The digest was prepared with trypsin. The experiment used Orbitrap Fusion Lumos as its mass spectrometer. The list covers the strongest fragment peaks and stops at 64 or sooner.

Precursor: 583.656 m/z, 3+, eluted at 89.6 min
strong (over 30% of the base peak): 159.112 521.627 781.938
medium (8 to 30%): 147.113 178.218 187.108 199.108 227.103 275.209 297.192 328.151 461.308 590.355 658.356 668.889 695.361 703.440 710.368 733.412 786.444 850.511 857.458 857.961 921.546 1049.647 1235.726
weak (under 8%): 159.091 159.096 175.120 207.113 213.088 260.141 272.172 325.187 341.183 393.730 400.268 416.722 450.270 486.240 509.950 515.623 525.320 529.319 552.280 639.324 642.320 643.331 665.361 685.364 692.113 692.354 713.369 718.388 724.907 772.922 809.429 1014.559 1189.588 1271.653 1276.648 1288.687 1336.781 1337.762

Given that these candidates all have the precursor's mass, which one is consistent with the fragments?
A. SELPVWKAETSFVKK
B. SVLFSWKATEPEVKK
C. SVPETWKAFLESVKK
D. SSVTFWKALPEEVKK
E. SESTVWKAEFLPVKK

Candidate C.

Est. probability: 0.99
Annotation: 147.113 -> y1, 159.091 -> imm W, 159.112 -> a2, 187.108 -> b2, 199.108 -> PE-CO internal, 227.103 -> PE internal, 275.209 -> y2, 328.151 -> PET internal, 461.308 -> y4, 521.627 -> y13³⁺, 525.320 -> y9²⁺, 590.355 -> y5, 668.889 -> y11²⁺, 703.440 -> y6, 713.369 -> PETWKA internal, 724.907 -> y12-NH3²⁺, 733.412 -> y12²⁺, 772.922 -> y13-H2O²⁺, 781.938 -> y13²⁺, 850.511 -> y7, 921.546 -> y8, 1049.647 -> y9, 1235.726 -> y10, 1271.653 -> b11-NH3, 1336.781 -> y11